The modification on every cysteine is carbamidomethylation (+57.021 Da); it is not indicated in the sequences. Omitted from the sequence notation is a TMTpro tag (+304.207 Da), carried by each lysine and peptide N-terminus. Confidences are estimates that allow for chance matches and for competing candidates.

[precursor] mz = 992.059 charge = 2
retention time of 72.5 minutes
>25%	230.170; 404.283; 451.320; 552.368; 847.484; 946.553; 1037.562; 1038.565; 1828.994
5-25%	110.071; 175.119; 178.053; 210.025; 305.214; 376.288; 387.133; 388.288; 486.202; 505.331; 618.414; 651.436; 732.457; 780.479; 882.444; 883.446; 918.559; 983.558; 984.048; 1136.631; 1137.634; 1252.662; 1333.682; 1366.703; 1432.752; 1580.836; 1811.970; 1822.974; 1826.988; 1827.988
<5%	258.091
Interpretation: VTLNDVPCEVTK (99%)
Mods: only the fixed ones
Calculated mass: 1982.1004 Da
Matched intensity: 74%
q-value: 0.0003
Neutral mass: 1982.103 Da
Assignments: [(258.091, "PC internal"), (305.214, "tag ion"), (376.288, "a1"), (387.133, "PCE internal"), (404.283, "b1"), (451.320, "y1"), (486.202, "VPCE internal"), (505.331, "b2"), (552.368, "y2"), (618.414, "b3"), (651.436, "y3"), (732.457, "b4"), (780.479, "y4"), (847.484, "b5"), (918.559, "a6"), (946.553, "b6"), (1037.562, "y6"), (1038.565, "y6 isotope"), (1136.631, "y7"), (1137.634, "y7 isotope")]

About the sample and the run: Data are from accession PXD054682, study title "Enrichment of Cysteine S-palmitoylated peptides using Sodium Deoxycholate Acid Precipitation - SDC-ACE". Species in the dataset: Acyrthosiphon pisum and Mus musculus. Sample conditions: material: tissue membrane protein fraction (pooled TMT mix of six tissues); tmt channels: kidney, heart, brain, liver, brown adipose tissue, white adipose tissue (2 replicates each), tissue mixture; extract: SDC-ACE enriched de-palmitoylated peptides; method: TMTpro labelling, high pH RP fractionation, Orbitrap Exploris 480, HCD; fraction: high pH fraction 05. The proteins had been digested by trypsin. Fragmentation used: HCD.